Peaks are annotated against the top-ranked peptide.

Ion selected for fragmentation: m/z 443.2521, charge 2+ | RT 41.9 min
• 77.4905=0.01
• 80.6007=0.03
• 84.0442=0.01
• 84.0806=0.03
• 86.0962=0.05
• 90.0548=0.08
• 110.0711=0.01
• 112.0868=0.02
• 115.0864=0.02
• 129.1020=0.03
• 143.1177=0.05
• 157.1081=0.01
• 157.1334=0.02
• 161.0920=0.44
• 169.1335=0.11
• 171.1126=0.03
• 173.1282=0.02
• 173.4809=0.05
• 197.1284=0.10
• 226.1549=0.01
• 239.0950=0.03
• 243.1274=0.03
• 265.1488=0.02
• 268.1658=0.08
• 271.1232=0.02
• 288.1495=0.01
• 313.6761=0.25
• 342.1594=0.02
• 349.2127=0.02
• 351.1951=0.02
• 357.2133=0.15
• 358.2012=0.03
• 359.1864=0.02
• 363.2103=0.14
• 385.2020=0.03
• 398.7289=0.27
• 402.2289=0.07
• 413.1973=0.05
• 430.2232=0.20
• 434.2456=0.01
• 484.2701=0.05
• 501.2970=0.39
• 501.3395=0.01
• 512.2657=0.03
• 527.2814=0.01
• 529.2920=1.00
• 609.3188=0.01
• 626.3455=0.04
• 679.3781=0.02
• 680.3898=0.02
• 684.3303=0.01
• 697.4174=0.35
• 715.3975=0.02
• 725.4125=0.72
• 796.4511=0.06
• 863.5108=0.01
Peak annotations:
  90.0548 y1
  112.0868 imm R-NH3
  143.1177 int. AV-CO
  161.0920 y2
  169.1335 int. VP-CO
  171.1126 int. AV
  197.1284 int. VP
  265.1488 b5 2+
  268.1658 int. AVP
  271.1232 b2-NH3
  288.1495 b2
  313.6761 b6 2+
  342.1594 b3-NH3
  357.2133 y4
  359.1864 b3
  363.2103 b7 2+
  398.7289 b8 2+
  402.2289 a4
  413.1973 b4-NH3
  430.2232 b4
  434.2456 prec-H2O 2+
  501.2970 a5
  512.2657 b5-NH3
  529.2920 b5
  609.3188 b6-NH3
  626.3455 b6
  697.4174 a7
  725.4125 b7
  796.4511 b8
Match: RMAAVPVAA [secure]
Modifications: none
Calculated mass: 884.4902 Da
Explained intensity: 88%
Bonds covered: 7 of 8
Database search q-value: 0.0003
Protein: Cell cycle regulator of non-homologous end joining (CYREN, Q9BWK5)
Position in protein: 36-44
Protein's organism: Homo sapiens
Precursor neutral mass: 884.490 Da

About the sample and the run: Taxonomy: Homo sapiens. Sample details: run type: fraction series; strain: SK-N-MC expressing HLA-A*02:01; material: cells; health: Ewing sarcoma; treatment: interferon gamma; dose: 100 IU/mL; time: 24 h; extract: HLA class I peptides (bb7.2 immunoprecipitation); fraction: 3. The peptides were not produced by a protease digestion step. Instrument: Orbitrap Fusion (fragmentation by HCD).